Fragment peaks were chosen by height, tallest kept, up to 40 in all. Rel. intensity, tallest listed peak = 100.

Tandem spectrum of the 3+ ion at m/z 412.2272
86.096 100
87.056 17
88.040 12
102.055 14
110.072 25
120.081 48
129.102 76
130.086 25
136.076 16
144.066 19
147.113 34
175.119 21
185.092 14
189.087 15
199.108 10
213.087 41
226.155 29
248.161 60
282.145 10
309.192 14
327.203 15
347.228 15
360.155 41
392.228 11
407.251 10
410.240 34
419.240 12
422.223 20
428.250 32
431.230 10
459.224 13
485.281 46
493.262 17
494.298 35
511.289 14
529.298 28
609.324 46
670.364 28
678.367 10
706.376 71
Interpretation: KPTTTPDFVTK
Confidence: confident
Mods: none; Molecular formula: C56H91N13O18; Precursor error: -0.6 ppm; Intensity explained: 64%; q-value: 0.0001; Observed mass: 1233.660 Da; Residues whose order the peaks leave open: K1-P2
Explained peaks: y1 at 147.11, y2 at 248.16, y3 at 347.23, y4 at 494.30, y5 at 609.32, y6 at 706.38, b2 at 226.16, b3 at 327.20, b4 at 428.25, b5 at 529.30, y1-18 at 129.10, y1-17 at 130.09, b3-18 at 309.19, b4-18 at 410.24, b5-18 at 511.29, internal-PD-28 at 185.09, internal-PT at 199.11, internal-PD at 213.09, internal-PDF at 360.16, internal-PDFV at 459.22, imm. D at 88.04, imm. F at 120.08

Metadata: The origin of the sample is Schistosoma mansoni. Sample details: material: esophageal fragment; time: adult, 45 days after mouse infection. The digest was prepared with trypsin.